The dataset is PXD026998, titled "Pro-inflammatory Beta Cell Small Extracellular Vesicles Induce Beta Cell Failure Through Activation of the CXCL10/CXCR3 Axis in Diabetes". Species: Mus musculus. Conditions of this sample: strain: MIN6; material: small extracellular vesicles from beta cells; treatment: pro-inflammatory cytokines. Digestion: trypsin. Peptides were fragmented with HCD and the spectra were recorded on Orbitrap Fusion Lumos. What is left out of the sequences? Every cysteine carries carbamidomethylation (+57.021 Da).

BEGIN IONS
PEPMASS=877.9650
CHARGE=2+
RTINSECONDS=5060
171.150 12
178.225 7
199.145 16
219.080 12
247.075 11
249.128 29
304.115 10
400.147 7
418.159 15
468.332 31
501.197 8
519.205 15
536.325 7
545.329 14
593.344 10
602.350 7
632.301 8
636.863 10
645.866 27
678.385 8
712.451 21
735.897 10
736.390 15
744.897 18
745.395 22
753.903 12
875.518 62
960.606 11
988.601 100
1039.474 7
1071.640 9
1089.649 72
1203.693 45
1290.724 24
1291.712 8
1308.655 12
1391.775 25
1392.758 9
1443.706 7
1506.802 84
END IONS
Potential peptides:
1. VVIRPFYLTNSTDMV, 99%
Elemental formula: C80H127N19O23S
Calculated monoisotopic mass: 1753.9073 Da
Error: +4.6 ppm
Matched intensity: 86%
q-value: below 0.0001
Source protein: Galectin-3-binding protein (Lgals3bp, Q07797)
Location: 563-577
Taxon: Mus musculus
Observed mass: 1753.915 Da
Residues the ladder does not order: P5-F6, M14-V15
Peaks accounted for:
mz,ion
171.15,a2
199.15,b2
219.08,internal DM-28
247.08,internal DM
249.13,y2
304.12,internal STD
418.16,internal NSTD
468.33,b4
536.33,b9-18(2+)
545.33,b9(2+)
593.34,b10-18(2+)
602.35,b10(2+)
636.86,b11-18(2+)
645.87,b11(2+)
712.45,b6
744.90,b13-18(2+)
745.40,b13-17(2+)
753.90,b13(2+)
875.52,b7
960.61,a8
988.60,b8
1071.64,b9-18
1089.65,b9
1203.69,b10
1290.72,b11
1391.78,b12
1443.71,y12
1506.80,b13